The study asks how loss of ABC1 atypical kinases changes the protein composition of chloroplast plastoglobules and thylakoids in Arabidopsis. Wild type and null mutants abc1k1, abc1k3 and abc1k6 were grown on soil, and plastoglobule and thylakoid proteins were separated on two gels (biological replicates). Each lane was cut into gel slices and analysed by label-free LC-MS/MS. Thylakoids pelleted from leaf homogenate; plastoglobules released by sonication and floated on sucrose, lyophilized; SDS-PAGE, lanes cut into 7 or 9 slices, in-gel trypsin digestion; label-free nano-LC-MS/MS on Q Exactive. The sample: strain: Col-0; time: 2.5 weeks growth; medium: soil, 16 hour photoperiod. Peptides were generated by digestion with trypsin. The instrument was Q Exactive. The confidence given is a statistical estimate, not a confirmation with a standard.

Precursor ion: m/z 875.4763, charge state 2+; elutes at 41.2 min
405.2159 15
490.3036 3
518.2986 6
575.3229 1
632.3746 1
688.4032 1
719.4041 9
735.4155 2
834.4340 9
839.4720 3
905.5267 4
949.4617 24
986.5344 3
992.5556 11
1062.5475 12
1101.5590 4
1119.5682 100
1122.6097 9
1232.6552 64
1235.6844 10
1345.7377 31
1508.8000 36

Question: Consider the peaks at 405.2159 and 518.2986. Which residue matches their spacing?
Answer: Gap 113.0827: leucine or isoleucine (L/I), residue mass 113.0841.

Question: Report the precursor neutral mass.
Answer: Take the m/z, subtract 1.00728, multiply what remains by 2, and you get 1748.938 Da.

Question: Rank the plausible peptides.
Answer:
#1 LQYLLGIDDSTATALR (0.99)

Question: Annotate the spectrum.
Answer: 632.3746 is y6; 719.4041 is y7; 834.4340 is y8; 949.4617 is y9; 1062.5475 is y10; 1119.5682 is y11; 1232.6552 is y12; 1345.7377 is y13; 1508.8000 is y14; 405.2159 is b3; 518.2986 is b4; 688.4032 is b6; 1101.5590 is b10-NH3; 490.3036 is a4